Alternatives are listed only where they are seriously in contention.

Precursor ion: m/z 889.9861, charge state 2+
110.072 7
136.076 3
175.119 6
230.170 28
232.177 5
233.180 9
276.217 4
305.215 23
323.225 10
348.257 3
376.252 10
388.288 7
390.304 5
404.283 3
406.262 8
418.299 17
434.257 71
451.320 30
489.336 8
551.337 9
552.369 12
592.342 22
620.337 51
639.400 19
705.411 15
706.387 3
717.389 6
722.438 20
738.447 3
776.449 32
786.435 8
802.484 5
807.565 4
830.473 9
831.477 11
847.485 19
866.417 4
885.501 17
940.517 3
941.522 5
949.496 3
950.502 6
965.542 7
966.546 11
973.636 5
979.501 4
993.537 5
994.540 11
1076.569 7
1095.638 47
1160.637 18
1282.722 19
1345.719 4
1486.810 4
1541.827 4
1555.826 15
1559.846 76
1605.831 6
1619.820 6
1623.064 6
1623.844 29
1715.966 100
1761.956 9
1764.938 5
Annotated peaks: [(451.320, "y1"), (552.369, "y2"), (639.400, "y3"), (786.435, "y4"), (949.496, "y5"), (1345.719, "y8"), (434.257, "b1"), (620.337, "b2"), (717.389, "b3"), (830.473, "b4"), (993.537, "b5"), (722.438, "y4-CH4SO"), (885.501, "y5-CH4SO"), (1095.638, "y7-CH4SO"), (1076.569, "b6-CH4SO"), (406.262, "a1"), (592.342, "a2"), (802.484, "a4"), (965.542, "a5"), (136.076, "Imm-Y"), (305.215, "intact tag")]
Candidate: [TMTpro]-EWPLYM[Oxidation]STK[TMTpro], 99%
Chemical formula: C70[13C]14H129N13[15N]4O22S; Mass error: +0.4 ppm; Explained intensity: 40%; Cleavages seen: 8 of 8; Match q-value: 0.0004; Protein match: Isocitrate dehydrogenase [NADP] (IDH1, A0A9F2QTM8); Protein positions: 204-212; Taxon: Python bivittatus

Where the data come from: The sample originates from Python bivittatus. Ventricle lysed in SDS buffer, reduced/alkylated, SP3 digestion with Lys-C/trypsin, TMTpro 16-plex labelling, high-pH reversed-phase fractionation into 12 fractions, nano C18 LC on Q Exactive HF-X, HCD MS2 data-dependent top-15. Conditions of this sample: material: heart ventricle tissue; mixed: pooled feeding timepoints (TMT multiplex). Proteins were proteolysed with trypsin. What were the spectra measured on? Q Exactive HF-X. The software merged each recognised isotope cluster into one peak at charge 1.